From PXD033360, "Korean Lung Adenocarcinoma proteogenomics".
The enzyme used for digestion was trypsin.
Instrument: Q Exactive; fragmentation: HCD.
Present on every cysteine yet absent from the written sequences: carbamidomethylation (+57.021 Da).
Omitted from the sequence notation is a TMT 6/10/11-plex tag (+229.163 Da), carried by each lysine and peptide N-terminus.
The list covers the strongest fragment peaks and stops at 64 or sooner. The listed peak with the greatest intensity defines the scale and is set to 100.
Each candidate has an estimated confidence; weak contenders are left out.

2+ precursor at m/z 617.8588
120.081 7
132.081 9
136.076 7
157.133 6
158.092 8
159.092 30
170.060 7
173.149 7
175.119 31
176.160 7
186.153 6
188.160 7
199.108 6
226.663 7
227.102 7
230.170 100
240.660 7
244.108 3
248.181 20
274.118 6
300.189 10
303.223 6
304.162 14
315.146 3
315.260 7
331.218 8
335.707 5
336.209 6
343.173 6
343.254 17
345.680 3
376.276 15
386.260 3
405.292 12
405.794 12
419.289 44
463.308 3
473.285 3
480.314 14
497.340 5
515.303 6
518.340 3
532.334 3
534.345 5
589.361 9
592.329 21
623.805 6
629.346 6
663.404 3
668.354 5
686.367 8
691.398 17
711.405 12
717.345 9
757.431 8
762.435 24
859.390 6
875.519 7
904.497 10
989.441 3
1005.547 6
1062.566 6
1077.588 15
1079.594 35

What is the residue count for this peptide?
It contains 9 residues.

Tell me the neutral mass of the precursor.
The neutral mass is 1233.703 Da, from (m/z − 1.00728) × 2.

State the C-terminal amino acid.
It is arginine (R).

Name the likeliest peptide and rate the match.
{"TFNVALNAR": "secure"}

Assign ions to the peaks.
230.170 is whole tag | 175.119 is y1 | 762.435 is b5 | 592.329 is b3 | 691.398 is b4 | 904.497 is y8 | 158.092 is y1-NH3 | 757.431 is y7 | 331.218 is b1 | 120.081 is imm(F) | 875.519 is b6 | 303.223 is a1 | 343.173 is y3-NH3 | 473.285 is y4 | 663.404 is a4

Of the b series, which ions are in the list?
b1, b3, b4, b5 and b6.

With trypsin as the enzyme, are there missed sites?
There are none.